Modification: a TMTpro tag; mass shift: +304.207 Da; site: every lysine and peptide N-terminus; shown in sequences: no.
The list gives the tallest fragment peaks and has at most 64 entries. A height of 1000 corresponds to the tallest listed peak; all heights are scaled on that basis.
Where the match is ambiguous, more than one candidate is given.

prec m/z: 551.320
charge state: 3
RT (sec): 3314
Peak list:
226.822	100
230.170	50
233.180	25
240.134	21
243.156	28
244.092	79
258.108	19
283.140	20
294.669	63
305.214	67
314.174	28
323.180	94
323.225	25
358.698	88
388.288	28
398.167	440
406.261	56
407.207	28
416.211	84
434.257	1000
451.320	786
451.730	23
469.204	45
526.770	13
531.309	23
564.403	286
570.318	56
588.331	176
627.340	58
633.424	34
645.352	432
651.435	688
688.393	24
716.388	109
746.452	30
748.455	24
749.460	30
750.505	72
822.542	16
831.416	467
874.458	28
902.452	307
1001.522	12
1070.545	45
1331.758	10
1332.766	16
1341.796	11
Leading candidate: EPGGADAVSLK
P(correct): 0.99
Elemental formula: C60[13C]14H124N14[15N]4O23
Calculated mass: 1650.9438 Da
Backbone bonds with an ion: 10 of 10
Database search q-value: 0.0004
From protein: Putative membrane protein with protease subunit (Bd2675, Q6MJU3)
Organism: Bdellovibrio bacteriovorus
Measured neutral mass: 1650.938 Da
Peak identities:
int GAD	244.09
int ADA	258.11
int PGGA	283.14
cleaved tag	305.21
int PGGAD	398.17
a1	406.26
b1	434.26
y1	451.32
int PGGADA	469.20
b2	531.31
y2	564.40
b3-H2O	570.32
b3	588.33
b4-H2O	627.34
y3-H2O	633.42
b4	645.35
y3	651.44
a5	688.39
b5	716.39
y4	750.51
b6	831.42
a7	874.46
b7	902.45
b8	1001.52
b9-H2O	1070.55

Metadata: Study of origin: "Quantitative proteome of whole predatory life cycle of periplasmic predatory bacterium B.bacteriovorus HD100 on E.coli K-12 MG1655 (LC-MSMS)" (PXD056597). Sample origin: Bdellovibrio bacteriovorus HD100. Digestion enzyme: trypsin. Tandem mass spectra were obtained on Orbitrap Fusion Lumos.